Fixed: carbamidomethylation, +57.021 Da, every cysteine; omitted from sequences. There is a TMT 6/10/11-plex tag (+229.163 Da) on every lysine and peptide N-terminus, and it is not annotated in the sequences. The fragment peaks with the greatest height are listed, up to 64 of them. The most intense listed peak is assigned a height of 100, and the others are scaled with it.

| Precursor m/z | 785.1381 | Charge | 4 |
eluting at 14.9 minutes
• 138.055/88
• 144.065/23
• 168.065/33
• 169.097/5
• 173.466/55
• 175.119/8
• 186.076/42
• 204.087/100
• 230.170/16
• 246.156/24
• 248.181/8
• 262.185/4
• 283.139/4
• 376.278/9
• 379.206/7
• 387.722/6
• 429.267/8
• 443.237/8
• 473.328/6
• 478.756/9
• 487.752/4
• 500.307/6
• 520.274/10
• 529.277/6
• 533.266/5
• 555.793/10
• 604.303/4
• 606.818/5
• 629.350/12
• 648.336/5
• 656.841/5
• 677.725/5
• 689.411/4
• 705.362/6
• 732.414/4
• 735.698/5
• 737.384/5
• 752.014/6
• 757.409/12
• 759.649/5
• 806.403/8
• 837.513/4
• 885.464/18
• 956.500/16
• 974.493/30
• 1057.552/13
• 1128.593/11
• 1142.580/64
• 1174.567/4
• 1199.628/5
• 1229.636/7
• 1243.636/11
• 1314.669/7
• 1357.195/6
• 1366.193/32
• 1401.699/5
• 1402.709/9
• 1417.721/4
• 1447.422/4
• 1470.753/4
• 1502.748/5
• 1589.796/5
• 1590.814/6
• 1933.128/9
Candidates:
#1 AQAEQQATATTSATPAPATTATADAR and O-linked sugar of composition HexNAc2 (+406.159 Da), position not fixed by the fragments: highly likely
Labelled peaks: 175.12 y1+ | 246.16 y2+ | 533.27 y5+ | 604.30 y6+ | 705.36 y7+ | 806.40 y8+ | 974.49 y10+ | 487.75 y10++ | 1142.58 y12+ | 1243.64 y13+ | 1314.67 y14+ | 1401.70 y15+ | 1502.75 y16+ | 429.27 b2+ | 500.31 b3+ | 629.35 b4+ | 757.41 b5+ | 885.46 b6+ | 956.50 b7+ | 1057.55 b8+ | 1128.59 b9+ | 1229.64 b10+ | 1417.72 b12+ | 1589.80 b14+ | 1470.75 b13-H2O+ | 138.06 HexNAc fragment oxonium | 144.07 HexNAc fragment oxonium | 168.07 HexNAc-2H2O oxonium | 186.08 HexNAc-H2O oxonium | 204.09 HexNAc oxonium | 1366.19 Y0++ | 169.10 int(PA) | 230.17 cleaved tag | 1402.71 y15+ iso1

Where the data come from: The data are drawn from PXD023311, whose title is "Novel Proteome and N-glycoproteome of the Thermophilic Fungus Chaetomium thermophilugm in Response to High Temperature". Sample origin: Thermochaetoides thermophila. Experimental condition: strain: CGMCC 3.17990; material: mycelium; medium: CCM medium; time: 3 days growth; temperature: 30, 50 and 55 °C mixed in one TMT set; fraction: 2. The digest was prepared with trypsin. Instrument and fragmentation method: Q Exactive Plus, HCD.